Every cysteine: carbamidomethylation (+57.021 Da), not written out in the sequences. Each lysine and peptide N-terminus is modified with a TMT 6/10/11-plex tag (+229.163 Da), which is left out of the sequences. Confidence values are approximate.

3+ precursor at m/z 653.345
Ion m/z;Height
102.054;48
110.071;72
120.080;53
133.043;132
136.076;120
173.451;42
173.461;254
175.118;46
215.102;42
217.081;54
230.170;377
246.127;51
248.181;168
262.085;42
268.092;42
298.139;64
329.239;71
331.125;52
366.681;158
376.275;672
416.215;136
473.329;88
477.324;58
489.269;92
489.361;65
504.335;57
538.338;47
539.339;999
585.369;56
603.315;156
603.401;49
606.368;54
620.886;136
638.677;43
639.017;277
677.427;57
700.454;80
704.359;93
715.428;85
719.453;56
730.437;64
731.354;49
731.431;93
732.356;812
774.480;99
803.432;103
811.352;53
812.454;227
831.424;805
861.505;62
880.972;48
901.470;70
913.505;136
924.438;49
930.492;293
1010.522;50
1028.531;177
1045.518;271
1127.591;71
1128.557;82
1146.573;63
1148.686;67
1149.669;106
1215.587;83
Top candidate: VCNEVVDTCLYK - 0.99
PTMs: only the fixed ones; Monoisotopic mass: 1957.0055 Da; Bond coverage: 10 of 11; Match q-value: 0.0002; Protein: Protein phosphatase 1A (PPM1A, P35813); Location: 267-278; Taxon: Homo sapiens; Order taken from the database: C9-L10
Fragment matches:
376.275 → y(1)+
539.339 → y(2)+
812.454 → y(4)+
913.505 → y(5)+
1028.531 → y(6)+
1127.591 → y(7)+
329.239 → b(1)+
489.269 → b(2)+
603.315 → b(3)+
732.356 → b(4)+
831.424 → b(5)+
930.492 → b(6)+
1045.518 → b(7)+
1146.573 → b(8)+
1010.522 → y(6)-H2O+
1128.557 → b(8)-H2O+
704.359 → a(4)+
803.432 → a(5)+
215.102 → int VD
217.081 → int DT
262.085 → int TC
102.054 → imm(E)
133.043 → imm(C(cam))
136.076 → imm(Y)
230.170 → intact tag

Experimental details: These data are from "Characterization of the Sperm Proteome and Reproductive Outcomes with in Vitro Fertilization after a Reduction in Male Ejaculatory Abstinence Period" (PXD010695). The sample derives from Homo sapiens. Sample details: material: sperm from semen; clinical group: normal. Digestion was done with trypsin. The mass spectrometer used was Orbitrap Fusion, with HCD as the fragmentation method.